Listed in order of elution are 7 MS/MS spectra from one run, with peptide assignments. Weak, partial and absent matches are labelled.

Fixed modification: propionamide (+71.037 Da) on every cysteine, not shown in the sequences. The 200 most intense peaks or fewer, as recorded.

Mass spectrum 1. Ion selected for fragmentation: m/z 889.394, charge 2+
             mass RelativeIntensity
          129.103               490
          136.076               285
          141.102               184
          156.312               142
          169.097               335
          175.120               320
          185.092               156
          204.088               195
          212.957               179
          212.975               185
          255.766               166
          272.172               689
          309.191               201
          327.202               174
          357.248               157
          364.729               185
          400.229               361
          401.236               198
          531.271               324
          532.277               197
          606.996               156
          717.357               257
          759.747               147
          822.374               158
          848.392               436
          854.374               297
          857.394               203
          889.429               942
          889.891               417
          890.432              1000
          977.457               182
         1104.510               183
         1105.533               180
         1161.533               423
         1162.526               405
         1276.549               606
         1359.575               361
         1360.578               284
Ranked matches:
* APSVM(ox)N(deam)GGAQMWMQPR	90%
PTMs: oxidation on M5 and deamidation on N6
Backbone bonds with an ion: 10 of 15
Source protein: Na(+)/H(+) exchange regulatory cofactor NHE-RF3 (PDZK1, Q3T0X8)
Assigned peaks: 141.102 = a2, 169.097 = b2, 175.120 = y1, 185.092 = internal-PS, 272.172 = y2, 400.229 = y3, 401.236 = y3 isotope, 531.271 = y4, 532.277 = y4 isotope, 717.357 = y5, 848.392 = y6, 857.394 = p-CH4SO^2, 1104.510 = y9, 1161.533 = y10, 1276.549 = y11

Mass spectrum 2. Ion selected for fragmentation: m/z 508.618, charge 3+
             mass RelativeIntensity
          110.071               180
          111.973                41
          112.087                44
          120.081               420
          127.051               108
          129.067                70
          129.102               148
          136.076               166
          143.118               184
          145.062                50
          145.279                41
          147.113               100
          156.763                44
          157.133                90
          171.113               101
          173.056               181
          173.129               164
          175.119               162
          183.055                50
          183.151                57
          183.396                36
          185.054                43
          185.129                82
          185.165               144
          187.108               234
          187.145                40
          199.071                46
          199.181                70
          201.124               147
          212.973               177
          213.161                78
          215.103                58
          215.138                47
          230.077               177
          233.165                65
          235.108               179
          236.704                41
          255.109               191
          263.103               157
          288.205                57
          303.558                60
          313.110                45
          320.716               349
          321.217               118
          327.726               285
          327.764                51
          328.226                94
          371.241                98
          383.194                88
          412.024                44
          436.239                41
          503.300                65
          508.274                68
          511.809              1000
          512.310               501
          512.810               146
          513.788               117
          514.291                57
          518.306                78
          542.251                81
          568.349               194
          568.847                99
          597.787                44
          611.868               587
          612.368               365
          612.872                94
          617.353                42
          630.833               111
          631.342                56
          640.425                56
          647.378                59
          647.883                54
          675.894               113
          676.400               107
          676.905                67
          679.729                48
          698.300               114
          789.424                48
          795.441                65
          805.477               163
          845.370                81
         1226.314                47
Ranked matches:
* GDGASLPIGDLRPVR via the M+1 peak	99%
PTMs: none
Backbone bonds with an ion: 8 of 14
Assigned peaks: 112.087 = immonium R-NH3, 145.062 = a2, 173.056 = b2, 175.119 = y1, 230.077 = b3, 320.716 = y5^2, 321.217 = y5^2 isotope, 371.241 = y3, 383.194 = internal-PIGD, 503.300 = y9-NH3^2, 511.809 = y9^2, 512.310 = y9^2 isotope, 512.810 = y9^2 2nd isotope, 568.349 = y10^2, 568.847 = y10^2 isotope, 611.868 = y11^2, 612.368 = y11^2 isotope, 612.872 = y11^2 2nd isotope, 640.425 = y5, 675.894 = y13^2, 676.400 = y13^2 isotope, 676.905 = y13^2 2nd isotope, 795.441 = y7-NH3

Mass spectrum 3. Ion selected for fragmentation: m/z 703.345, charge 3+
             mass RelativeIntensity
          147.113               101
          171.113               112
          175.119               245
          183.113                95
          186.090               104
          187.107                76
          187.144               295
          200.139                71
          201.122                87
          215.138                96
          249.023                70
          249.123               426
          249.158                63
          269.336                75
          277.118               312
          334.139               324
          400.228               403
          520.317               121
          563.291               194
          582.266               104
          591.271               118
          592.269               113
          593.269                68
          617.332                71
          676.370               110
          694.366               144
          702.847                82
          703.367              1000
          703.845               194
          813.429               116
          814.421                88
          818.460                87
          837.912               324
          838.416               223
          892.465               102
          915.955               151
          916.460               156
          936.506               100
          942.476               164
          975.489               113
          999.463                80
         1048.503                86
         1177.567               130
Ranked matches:
* FEGVSQEQFIEHLYPQR via the M+1 peak	99%
PTMs: none
Backbone bonds with an ion: 9 of 16
Source protein: tRNA wybutosine-synthesizing protein 5 (TYW5, F1MKS9)
Assigned peaks: 175.119 = y1, 187.107 = internal-VS, 249.123 = a2, 277.118 = b2, 334.139 = b3, 400.228 = y3, 563.291 = y4, 676.370 = y5, 813.429 = y6, 837.912 = y13^2, 838.416 = y13^2 isotope, 915.955 = y15^2, 916.460 = y15^2 isotope, 942.476 = y7

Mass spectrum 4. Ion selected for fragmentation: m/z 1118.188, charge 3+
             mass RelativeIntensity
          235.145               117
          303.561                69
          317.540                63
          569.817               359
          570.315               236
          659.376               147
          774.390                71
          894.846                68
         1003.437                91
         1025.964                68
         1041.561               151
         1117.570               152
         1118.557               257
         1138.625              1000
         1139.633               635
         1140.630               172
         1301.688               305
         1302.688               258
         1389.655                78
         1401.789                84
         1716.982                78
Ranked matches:
* YVGFDSWDKYQM(ox)GDQNVYPGPIDNSGLLR via the M+2 peak	50%
* YVGFDSW(ox)DKYQMGDQNVYPGPIDNSGLLR via the M+2 peak	10%
These differ only in where the modification sits.
Assigned peaks, assuming the first: 235.145 = a2, 569.817 = y11^2, 570.315 = y11^2 isotope, 659.376 = y6, 1041.561 = y10, 1138.625 = y11, 1139.633 = y11 isotope, 1140.630 = y11 2nd isotope, 1301.688 = y12, 1302.688 = y12 isotope

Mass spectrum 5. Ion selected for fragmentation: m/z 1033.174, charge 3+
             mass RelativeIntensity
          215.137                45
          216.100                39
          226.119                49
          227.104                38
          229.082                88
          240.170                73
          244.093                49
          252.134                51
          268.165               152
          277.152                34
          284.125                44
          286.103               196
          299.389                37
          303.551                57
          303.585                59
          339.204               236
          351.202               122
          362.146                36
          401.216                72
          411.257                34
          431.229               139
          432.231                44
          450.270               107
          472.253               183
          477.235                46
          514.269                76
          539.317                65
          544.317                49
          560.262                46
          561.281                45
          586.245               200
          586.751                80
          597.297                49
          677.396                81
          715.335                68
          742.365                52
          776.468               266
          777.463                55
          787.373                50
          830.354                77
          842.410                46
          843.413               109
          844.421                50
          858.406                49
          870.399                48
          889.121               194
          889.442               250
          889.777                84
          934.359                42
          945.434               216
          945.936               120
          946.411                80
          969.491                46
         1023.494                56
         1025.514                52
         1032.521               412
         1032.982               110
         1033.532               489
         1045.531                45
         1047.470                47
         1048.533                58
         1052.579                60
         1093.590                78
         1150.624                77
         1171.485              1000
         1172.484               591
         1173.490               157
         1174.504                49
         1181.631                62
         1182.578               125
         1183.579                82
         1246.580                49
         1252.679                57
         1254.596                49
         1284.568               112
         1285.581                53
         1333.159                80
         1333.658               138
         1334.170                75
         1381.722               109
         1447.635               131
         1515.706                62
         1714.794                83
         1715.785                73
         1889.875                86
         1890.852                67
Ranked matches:
* SLPLQPGM(ox)VITVEPGIYIPEDDQDAPER via the M+2 peak	60%
* SLPLQP(ox)GMVITVEPGIYIPEDDQDAPER via the M+2 peak	25%
These differ only in where the modification sits.
Source protein: Xaa-Pro aminopeptidase 3 (XPNPEP3, A0AAA9SIA3)
Assigned peaks, assuming the first: 268.165 = internal-PGI, 284.125 = internal-EPG, 339.204 = internal-PLQ, 401.216 = y3, 411.257 = b4, 431.229 = internal-PGIY, 432.231 = internal-PGIY isotope, 472.253 = y4, 514.269 = internal-PGM(ox)VI, 539.317 = b5, 586.245 = y10^2, 586.751 = y10^2 isotope, 715.335 = y6, 830.354 = y7, 1052.579 = b10, 1171.485 = y10, 1172.484 = y10 isotope, 1173.490 = y10 2nd isotope, 1174.504 = y10 3rd isotope, 1252.679 = b12, 1284.568 = y11, 1285.581 = y11 isotope, 1381.722 = b13, 1447.635 = y12, 1714.794 = y15, 1715.785 = y15 isotope

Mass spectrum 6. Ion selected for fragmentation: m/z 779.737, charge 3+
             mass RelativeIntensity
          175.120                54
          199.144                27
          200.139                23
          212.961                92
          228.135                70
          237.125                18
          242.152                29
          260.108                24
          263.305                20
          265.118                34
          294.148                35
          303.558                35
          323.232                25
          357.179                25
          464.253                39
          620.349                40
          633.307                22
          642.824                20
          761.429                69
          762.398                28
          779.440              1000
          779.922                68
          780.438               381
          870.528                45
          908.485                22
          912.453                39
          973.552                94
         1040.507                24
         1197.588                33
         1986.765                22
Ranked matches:
* VQLNIQDLLQMQYEGVAVM(ox)K via the M+1 peak	75%
* VQLN(deam)IQDLLQMQYEGVAVM(ox)K	10%
A deamidated peptide is hard to tell from a heavier isotope of the unmodified one.
Source protein: IQ motif containing GTPase activating protein 2 (IQGAP2, A0AAA9TLU6)
Assigned peaks, assuming the first: 200.139 = a2, 228.135 = b2, 294.148 = y2, 357.179 = internal-IQD, 464.253 = y4, 620.349 = y6, 912.453 = y8, 1040.507 = y9

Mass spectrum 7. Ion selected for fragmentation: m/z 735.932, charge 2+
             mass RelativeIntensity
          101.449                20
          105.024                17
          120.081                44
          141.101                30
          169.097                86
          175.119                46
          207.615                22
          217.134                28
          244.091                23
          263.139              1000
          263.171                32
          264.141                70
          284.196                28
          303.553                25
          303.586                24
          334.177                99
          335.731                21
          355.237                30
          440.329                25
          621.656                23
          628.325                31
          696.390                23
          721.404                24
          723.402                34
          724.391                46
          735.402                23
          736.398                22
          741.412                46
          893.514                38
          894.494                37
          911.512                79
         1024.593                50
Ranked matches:
* IGLNETLLGIIAPF	99%
PTMs: none
Backbone bonds with an ion: 7 of 13
Termini: one end was not made by the enzyme
Assigned peaks: 120.081 = immonium F, 141.101 = internal-AP-CO, 169.097 = internal-AP, 244.091 = internal-NE, 263.139 = y2, 264.141 = y2 isotope, 284.196 = b3, 334.177 = y3, 628.325 = b6, 723.402 = b7-H2O, 724.391 = b7-NH3, 741.412 = b7, 893.514 = b9-H2O, 894.494 = b9-NH3, 911.512 = b9, 1024.593 = b10

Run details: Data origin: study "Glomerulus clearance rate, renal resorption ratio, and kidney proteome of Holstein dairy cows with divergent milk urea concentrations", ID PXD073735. Organism: Bos taurus. Experimental condition: strain: German Holstein; material: kidney cortex and medulla; medium: total mixed ration, 15% crude protein. enzyme=trypsin. Instrument used: Q Exactive HF.